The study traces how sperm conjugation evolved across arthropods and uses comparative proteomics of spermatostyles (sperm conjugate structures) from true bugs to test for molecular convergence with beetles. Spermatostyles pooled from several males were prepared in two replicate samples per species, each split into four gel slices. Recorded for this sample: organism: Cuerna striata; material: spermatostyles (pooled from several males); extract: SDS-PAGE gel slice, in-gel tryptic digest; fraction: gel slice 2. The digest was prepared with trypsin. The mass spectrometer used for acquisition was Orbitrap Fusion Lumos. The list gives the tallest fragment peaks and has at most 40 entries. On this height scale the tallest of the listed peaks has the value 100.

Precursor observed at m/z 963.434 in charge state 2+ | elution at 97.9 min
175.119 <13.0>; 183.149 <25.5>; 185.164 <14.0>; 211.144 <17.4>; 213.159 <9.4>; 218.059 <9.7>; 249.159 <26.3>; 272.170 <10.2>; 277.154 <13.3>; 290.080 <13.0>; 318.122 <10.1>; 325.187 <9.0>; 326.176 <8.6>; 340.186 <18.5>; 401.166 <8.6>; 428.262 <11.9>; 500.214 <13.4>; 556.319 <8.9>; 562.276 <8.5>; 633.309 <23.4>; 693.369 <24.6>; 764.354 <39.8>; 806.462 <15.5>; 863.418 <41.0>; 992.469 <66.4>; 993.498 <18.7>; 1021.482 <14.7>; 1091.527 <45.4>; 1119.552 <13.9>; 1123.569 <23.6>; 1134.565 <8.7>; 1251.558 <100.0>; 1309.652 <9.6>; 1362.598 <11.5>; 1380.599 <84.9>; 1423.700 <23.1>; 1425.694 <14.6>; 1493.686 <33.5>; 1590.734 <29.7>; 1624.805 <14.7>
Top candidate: GDYPLEC[Carbamidomethyl]VEVMANIC[Carbamidomethyl]R
Probability correct: 0.99
Monoisotopic mass: 1924.8481 Da; From protein: Pyruvate kinase (g.25095, A0A1B6G1K6); Position in protein: 418-433
Ion assignments: [(1251.56, "y10"), (1380.60, "y11"), (992.47, "y8"), (1091.53, "y9"), (863.42, "y7"), (764.35, "y6"), (1493.69, "y12"), (1590.73, "y13"), (183.15, "internal-PL-CO"), (633.31, "y5"), (340.19, "internal-PLE"), (211.14, "internal-PL"), (500.21, "internal-PLEC[Carbamidomethyl]"), (175.12, "y1"), (290.08, "internal-EC[Carbamidomethyl]"), (1362.60, "y11-H2O"), (318.12, "y2-NH3"), (562.28, "y4")]